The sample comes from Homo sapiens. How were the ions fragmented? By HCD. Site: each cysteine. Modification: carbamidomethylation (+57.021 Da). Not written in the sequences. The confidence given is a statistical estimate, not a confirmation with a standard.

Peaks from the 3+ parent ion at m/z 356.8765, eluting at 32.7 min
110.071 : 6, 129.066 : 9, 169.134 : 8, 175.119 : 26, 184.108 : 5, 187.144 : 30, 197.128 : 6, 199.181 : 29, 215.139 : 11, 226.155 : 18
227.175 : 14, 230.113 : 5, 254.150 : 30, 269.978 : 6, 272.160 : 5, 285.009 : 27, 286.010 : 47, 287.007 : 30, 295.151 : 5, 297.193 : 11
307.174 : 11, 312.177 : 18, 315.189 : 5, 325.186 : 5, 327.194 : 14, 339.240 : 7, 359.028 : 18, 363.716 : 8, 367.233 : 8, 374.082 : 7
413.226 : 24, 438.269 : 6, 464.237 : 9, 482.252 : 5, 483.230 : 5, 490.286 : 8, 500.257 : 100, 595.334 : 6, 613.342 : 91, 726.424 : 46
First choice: AGTLLLSTHR
Confidence: confident, 99%
Not ruled out: -
Calculated mass: 1067.6087 Da
Precursor error: -1.0 ppm
Share of listed intensity explained: 70%
Source protein: Vacuolar protein-sorting-associated protein 36 (VPS36, Q86VN1)
Residues: 37-46
Neutral mass: 1067.608 Da
Ion assignments:
110.071 : 6 = Imm-H, 129.066 : 9 = b2, 169.134 : 8 = none, 175.119 : 26 = y1, 184.108 : 5 = none, 187.144 : 30 = internal TL-CO, 197.128 : 6 = internal TL-H2O, 199.181 : 29 = internal LL-CO, 215.139 : 11 = internal TL, 226.155 : 18 = none
227.175 : 14 = internal LL, 230.113 : 5 = b3, 254.150 : 30 = internal GTL-H2O, 269.978 : 6 = none, 272.160 : 5 = internal GTL, 285.009 : 27 = none, 286.010 : 47 = none, 287.007 : 30 = none, 295.151 : 5 = y2-NH3, 297.193 : 11 = none
307.174 : 11 = y5 2+, 312.177 : 18 = y2, 315.189 : 5 = none, 325.186 : 5 = b4-H2O, 327.194 : 14 = none, 339.240 : 7 = none, 359.028 : 18 = none, 363.716 : 8 = y6 2+, 367.233 : 8 = none, 374.082 : 7 = none
413.226 : 24 = y3, 438.269 : 6 = b5-H2O, 464.237 : 9 = none, 482.252 : 5 = y4-H2O, 483.230 : 5 = y4-NH3, 490.286 : 8 = y9-H2O 2+, 500.257 : 100 = y4, 595.334 : 6 = y5-H2O, 613.342 : 91 = y5, 726.424 : 46 = y6